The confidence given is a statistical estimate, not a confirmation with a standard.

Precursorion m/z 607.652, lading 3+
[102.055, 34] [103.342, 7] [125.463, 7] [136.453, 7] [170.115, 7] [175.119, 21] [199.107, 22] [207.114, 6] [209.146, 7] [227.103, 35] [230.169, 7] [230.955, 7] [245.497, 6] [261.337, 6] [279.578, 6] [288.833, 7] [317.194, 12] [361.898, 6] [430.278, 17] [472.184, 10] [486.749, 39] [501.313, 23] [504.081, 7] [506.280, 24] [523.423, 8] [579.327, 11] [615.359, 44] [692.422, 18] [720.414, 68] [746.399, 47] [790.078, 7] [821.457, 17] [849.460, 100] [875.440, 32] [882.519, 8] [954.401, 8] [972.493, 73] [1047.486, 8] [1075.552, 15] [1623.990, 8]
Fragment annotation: 102.055 E immonium; 175.119 y1; 199.107 EP-CO internal; 227.103 EP internal; 230.169 tag ion; 317.194 y3; 430.278 y4; 472.184 PEMN internal; 486.749 y9++; 501.313 y5; 506.280 b2; 579.327 a3; 615.359 y6; 692.422 a4; 720.414 b4; 746.399 y7; 821.457 a5; 849.460 b5; 875.440 y8; 972.493 y9; 1075.552 b7
Candidates, best first:
  [TMT6plex]-FETLEPEMNALAAR [confident, 99%]
PTMs: a TMT 6/10/11-plex tag on the N-terminus | Chemical formula: C77[13C]4H130N19[15N]O25S | Theoretical neutral mass: 1819.9341 Da | Matched intensity: 83% | Observed mass: 1819.934 Da

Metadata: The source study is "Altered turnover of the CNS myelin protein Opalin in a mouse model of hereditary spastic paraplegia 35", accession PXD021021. The sample derives from Mus musculus. Experimental condition: material: brain myelin; mixed conditions: wild type and FA2H knockout at 6, 13 and 17 months. Digest: trypsin. What were the spectra measured on? LTQ Orbitrap Velos. Peaks come from MaxQuant's processed lists, in which most multiply charged fragments are given as 1+.